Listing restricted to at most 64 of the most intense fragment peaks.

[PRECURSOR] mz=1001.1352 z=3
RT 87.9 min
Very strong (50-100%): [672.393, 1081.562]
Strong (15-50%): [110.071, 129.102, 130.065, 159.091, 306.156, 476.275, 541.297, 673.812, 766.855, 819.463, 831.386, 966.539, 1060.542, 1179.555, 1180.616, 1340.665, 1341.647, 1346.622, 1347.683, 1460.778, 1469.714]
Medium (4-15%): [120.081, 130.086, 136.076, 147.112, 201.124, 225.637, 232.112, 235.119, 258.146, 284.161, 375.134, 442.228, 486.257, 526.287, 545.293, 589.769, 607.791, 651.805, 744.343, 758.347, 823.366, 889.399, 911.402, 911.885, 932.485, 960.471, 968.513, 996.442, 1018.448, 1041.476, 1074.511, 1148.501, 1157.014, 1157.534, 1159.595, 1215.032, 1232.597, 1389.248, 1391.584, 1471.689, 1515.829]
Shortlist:
- APHPFHSSVNTGNWEC(cam)VDFFPVSLEK (0.99)
PTMs: carbamidomethylation on C16 | Monoisotopic mass: 3000.3865 Da | Backbone bonds with an ion: 14 of 25 | Source protein: Beta-fructofuranosidase (A0A3Q7IMP2) | Position in protein: 223-248 | Organism: Solanum lycopersicum | Residues whose order the peaks leave open: A1-H3, P4-V9, T11-G12, P21-V22, S23-E25
Peak assignments:
y1+: 147.112
y4+: 476.275
y6+: 672.393
y7+: 819.463
y8+: 966.539
y9+: 1081.562
y10+: 1180.616
y11+: 1340.665
y12+: 1469.714
b3+: 306.156
b9+: 960.471
b10+: 1074.511
b12+: 1232.597
b13+: 1346.622
b13++: 673.812
b14++: 766.855
b15++: 831.386
b16++: 911.402
b18++: 1018.448
y1-H2O+: 129.102
y1-NH3+: 130.086
y2-H2O+: 258.146
b11-H2O+: 1157.534
b12-H2O++: 607.791
b14-NH3++: 758.347
b20-NH3++: 1157.014
internal SL: 201.124
internal PH: 235.119
internal PVS: 284.161
internal C(cam)VD: 375.134
internal PVSLE: 526.287
imm. H: 110.071
imm. F: 120.081
imm. W: 159.091

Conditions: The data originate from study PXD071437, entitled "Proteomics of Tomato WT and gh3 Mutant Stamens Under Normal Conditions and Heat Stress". The biological source of the sample is Solanum lycopersicum. Recorded for this sample: strain: Micro-Tom; material: stamens from 10 mm floral buds. Enzymatic digestion was performed using trypsin. The peptides were measured on Q Exactive.